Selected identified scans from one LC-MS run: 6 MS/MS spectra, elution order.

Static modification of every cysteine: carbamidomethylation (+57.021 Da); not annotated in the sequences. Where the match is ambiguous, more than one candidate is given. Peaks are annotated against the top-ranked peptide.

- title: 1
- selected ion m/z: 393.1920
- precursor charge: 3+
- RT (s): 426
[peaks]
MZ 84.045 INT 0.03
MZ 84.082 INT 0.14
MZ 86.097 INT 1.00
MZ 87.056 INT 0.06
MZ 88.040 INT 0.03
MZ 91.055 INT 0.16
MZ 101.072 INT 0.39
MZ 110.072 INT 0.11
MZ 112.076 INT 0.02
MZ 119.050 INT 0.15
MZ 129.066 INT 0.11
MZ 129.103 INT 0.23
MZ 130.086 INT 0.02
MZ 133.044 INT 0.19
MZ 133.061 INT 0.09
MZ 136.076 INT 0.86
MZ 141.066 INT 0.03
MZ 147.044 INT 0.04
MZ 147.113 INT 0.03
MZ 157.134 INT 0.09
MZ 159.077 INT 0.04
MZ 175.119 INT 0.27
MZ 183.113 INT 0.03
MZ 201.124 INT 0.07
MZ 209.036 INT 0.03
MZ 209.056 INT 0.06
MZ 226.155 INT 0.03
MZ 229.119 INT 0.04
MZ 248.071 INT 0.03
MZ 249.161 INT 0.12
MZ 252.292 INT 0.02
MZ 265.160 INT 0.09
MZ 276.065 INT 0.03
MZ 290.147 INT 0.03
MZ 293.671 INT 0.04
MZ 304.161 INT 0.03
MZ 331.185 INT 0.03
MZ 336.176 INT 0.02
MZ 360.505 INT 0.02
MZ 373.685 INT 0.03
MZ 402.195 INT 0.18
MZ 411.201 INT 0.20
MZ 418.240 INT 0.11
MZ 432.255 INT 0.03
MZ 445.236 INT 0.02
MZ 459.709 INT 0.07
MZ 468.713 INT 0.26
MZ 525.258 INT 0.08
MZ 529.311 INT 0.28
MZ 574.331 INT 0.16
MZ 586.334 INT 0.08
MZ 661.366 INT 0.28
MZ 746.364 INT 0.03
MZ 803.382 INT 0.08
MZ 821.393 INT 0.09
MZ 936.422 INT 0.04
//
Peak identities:
175.119,y1 +R
290.147,y2 +D
418.240,y3 +K
574.331,y5 +GV
661.366,y6 +S
331.185,y6++
821.393,y7 +C
411.201,y7++
936.422,y8 +D
468.713,y8++
525.258,y9++ +L
129.066,b2 +GA
803.382,y7-H2O
402.195,y7-H2O++
459.709,y8-H2O++
101.072,a2
201.124,int LD-CO
229.119,int LD
248.071,int CS
276.065,int DC
84.082,immonium K-NH3
86.097,immonium L/I
88.040,immonium D
133.044,immonium C(cam)
Best candidate: GALDCSGVKDR (0.99)
Intensity explained: 57%

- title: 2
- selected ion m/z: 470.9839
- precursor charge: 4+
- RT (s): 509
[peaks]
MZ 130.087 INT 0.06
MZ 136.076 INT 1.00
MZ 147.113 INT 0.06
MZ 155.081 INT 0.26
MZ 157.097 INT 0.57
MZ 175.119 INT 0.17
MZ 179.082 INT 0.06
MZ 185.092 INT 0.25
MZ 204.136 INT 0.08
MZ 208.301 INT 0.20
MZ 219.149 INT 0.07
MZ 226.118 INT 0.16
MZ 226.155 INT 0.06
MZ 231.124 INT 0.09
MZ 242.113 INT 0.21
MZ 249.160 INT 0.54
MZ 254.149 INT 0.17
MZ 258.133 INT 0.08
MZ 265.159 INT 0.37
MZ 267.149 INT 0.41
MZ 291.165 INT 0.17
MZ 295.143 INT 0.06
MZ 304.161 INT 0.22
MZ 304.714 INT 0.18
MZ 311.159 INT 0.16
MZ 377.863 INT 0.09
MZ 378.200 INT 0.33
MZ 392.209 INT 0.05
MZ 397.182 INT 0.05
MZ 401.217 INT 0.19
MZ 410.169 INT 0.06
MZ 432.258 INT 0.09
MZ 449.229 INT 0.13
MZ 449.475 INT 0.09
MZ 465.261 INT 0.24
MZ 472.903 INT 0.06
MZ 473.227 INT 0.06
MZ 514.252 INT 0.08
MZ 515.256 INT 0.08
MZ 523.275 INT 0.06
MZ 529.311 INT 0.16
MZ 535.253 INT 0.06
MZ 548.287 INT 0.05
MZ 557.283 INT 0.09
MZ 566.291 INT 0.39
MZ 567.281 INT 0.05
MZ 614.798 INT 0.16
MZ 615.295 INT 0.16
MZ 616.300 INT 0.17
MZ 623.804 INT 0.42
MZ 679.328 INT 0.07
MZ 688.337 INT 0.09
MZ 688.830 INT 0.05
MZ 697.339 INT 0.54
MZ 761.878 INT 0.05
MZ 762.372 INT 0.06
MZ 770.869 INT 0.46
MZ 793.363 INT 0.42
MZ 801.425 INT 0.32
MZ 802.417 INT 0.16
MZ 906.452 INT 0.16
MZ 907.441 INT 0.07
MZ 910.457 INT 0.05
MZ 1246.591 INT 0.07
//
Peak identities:
147.113,y1 +K
204.136,y2 +G
291.165,y3 +S
378.200,y4 +S
515.256,y5 +H
258.133,y5++
616.300,y6 +T
801.425,y8 +GK
401.217,y8++
465.261,y9++ +K
566.291,y11++ +SD
377.863,y11+++
1246.591,y12 +D
623.804,y12++
697.339,y13++ +F
770.869,y14++ +F
514.252,y14+++
449.229,y17++++ +PGV
185.092,b2 +SP
242.113,b3 +G
130.087,y1-NH3
392.209,y8-H2O++
557.283,y11-H2O++
614.798,y12-H2O++
615.295,y12-NH3++
688.337,y13-H2O++
688.830,y13-NH3++
761.878,y14-H2O++
157.097,a2
155.081,int PG
254.149,int PGV
267.149,int FF-CO
295.143,int FF
410.169,int FFD
548.287,int PGVFF
Best candidate: SPGVFFDSDKGKTHSSGK (0.99)
Intensity explained: 58%

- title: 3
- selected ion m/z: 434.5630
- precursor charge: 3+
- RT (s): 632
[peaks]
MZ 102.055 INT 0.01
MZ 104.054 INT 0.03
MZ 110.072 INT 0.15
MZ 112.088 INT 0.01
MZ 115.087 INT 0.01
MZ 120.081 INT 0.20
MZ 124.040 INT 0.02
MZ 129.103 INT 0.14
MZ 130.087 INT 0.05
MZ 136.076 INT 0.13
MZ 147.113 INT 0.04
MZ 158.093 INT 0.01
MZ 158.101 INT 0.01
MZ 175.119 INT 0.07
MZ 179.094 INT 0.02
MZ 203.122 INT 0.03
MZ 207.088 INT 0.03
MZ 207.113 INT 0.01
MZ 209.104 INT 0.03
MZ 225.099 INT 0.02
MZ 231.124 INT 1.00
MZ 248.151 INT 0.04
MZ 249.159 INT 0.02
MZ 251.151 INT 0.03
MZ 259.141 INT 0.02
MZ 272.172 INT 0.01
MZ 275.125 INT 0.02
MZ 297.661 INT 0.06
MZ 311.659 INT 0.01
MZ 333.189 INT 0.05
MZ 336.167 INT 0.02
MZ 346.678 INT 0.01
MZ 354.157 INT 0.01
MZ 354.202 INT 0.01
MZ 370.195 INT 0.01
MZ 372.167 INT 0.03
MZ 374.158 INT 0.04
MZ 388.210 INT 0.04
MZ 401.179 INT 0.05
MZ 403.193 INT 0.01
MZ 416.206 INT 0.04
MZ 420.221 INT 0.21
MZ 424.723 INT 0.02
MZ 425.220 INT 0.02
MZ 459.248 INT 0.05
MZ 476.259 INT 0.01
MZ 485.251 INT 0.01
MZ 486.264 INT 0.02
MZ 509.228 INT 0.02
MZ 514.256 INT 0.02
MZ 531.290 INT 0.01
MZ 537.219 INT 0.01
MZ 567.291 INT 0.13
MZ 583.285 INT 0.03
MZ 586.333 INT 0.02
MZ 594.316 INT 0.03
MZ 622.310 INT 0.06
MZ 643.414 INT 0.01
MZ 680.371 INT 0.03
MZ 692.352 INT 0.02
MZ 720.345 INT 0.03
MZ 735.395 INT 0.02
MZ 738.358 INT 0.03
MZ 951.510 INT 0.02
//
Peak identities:
175.119,y1 +R
333.189,y3 +GT
420.221,y4 +S
567.291,y5 +F
680.371,y6 +L
251.151,b2 +IH
388.210,b3 +H
459.248,b4 +A
622.310,b5 +Y
311.659,b5++
735.395,b6 +L
485.251,b8++ +FS
158.093,y1-NH3
259.141,y2-NH3
403.193,y4-NH3
370.195,b3-H2O
594.316,a5
372.167,int HAY
509.228,int HHAY
110.072,immonium H
112.088,immonium R-NH3
120.081,immonium F
136.076,immonium Y
Best candidate: IHHAYLFSGTR (0.99)
Intensity explained: 39%

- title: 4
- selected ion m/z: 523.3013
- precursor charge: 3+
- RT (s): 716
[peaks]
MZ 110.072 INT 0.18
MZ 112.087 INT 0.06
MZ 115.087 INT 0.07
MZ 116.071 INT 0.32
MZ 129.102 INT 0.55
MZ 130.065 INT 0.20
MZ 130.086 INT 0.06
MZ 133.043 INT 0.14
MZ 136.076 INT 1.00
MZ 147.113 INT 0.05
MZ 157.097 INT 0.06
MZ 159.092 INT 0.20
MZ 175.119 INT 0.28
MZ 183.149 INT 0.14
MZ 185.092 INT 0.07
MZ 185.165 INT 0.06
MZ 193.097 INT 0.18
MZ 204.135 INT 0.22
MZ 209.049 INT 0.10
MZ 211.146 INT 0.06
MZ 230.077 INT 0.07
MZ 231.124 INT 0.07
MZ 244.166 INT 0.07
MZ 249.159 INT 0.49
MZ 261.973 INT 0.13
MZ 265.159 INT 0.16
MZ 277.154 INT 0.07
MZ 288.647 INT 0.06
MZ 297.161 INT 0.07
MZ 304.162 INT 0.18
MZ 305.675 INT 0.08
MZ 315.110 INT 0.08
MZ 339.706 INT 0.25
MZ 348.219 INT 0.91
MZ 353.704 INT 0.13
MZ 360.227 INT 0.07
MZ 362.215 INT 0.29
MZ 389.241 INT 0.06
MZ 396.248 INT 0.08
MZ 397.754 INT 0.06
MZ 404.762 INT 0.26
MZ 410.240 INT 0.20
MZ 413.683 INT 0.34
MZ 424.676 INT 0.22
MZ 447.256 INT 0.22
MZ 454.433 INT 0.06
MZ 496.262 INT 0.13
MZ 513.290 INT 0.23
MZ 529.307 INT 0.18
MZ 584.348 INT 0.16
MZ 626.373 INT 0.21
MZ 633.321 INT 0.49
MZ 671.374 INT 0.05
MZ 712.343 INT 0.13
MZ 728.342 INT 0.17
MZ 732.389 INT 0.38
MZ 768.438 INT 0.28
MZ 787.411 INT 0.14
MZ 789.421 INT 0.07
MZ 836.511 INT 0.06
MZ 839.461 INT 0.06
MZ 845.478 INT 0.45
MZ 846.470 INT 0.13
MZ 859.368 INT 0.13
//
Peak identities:
147.113,y1 +K
204.135,y2 +G
360.227,y4 +GV
447.256,y5 +S
633.321,y7 +GE
732.389,y8 +V
845.478,y9 +L
513.290,b4
305.675,b5++ +P
362.215,b6++ +L
836.511,b7 +L
129.102,y1-H2O
130.086,y1-NH3
496.262,b4-NH3
297.161,b5-NH3++
353.704,b6-NH3++
112.087,immonium R-NH3
Best candidate: RKNNPLLVGESGVGK (0.99)
Intensity explained: 29%

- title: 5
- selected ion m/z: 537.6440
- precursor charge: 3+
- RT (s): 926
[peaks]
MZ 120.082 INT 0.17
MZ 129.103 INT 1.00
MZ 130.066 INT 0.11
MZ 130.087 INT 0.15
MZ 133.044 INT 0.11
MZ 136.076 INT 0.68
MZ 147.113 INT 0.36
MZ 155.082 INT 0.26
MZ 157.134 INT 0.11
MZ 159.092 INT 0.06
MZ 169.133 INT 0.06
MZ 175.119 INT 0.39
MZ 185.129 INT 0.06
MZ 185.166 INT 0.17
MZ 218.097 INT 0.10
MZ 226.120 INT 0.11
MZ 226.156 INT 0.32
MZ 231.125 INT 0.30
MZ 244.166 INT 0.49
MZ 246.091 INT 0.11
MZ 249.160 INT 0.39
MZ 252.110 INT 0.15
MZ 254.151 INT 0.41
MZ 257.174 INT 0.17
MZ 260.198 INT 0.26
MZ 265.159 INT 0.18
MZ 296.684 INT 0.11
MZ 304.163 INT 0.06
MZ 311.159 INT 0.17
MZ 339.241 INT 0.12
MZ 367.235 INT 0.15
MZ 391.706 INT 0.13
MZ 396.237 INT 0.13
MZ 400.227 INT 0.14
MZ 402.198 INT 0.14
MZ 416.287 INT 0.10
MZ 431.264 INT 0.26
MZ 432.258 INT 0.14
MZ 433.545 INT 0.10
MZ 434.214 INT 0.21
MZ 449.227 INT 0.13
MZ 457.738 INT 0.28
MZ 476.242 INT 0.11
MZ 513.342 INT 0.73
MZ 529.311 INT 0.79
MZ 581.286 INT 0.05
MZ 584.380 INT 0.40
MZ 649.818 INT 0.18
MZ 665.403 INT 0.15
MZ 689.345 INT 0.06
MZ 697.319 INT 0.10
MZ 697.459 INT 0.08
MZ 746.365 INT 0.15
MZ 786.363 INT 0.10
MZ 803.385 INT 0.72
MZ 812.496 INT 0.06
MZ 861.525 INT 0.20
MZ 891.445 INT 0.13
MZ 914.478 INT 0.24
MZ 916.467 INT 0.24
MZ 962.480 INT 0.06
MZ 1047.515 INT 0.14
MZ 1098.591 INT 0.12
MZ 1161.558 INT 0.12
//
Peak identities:
147.113,y1 +K
260.198,y2 +L
416.287,y4 +GV
513.342,y5 +P
257.174,y5++
584.380,y6 +A
697.459,y7 +L
812.496,y8 +D
400.227,b7++
914.478,b8 +D
457.738,b8++
1098.591,b10 +LA
129.103,y1-H2O
130.087,y1-NH3
449.227,b8-NH3++
226.120,int APG
254.151,int PGV
367.235,int PGVL
Best candidate: RKITQGDDLAPGVLK (0.99)
Intensity explained: 35%

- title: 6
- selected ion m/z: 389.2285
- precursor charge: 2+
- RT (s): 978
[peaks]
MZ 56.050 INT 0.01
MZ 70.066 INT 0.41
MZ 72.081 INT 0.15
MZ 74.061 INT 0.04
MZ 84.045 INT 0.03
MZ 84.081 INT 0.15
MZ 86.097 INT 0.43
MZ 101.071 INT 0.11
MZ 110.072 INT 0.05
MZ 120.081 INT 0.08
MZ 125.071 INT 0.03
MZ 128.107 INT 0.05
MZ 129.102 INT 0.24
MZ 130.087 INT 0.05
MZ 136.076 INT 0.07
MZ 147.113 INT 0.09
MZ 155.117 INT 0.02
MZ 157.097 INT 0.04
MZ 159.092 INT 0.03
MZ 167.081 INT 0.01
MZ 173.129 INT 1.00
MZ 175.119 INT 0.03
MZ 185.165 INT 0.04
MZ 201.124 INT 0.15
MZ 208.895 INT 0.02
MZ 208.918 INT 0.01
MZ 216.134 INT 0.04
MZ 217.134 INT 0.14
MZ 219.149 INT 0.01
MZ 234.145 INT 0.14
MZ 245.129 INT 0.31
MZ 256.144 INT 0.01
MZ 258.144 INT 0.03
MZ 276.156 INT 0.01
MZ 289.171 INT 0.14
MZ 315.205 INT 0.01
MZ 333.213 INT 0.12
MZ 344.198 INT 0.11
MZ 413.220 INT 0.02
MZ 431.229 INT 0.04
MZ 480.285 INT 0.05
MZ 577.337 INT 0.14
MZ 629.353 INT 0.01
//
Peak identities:
147.113,y1 +K
234.145,y2 +S
333.213,y3 +V
480.285,y4 +F
577.337,y5 +P
289.171,y5++
201.124,b2 +TV
129.102,y1-H2O
130.087,y1-NH3
216.134,y2-H2O
315.205,y3-H2O
74.061,a1
173.129,a2
217.134,int PF-CO
245.129,int PF
344.198,int VPF
431.229,int PFVS
70.066,immonium P
72.081,immonium V
84.081,immonium K-NH3
120.081,immonium F
Best candidate: TVPFVSK (0.90)
Intensity explained: 77%

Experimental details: Digestion: trypsin. The instrument in this experiment was Q Exactive; ions were fragmented by HCD.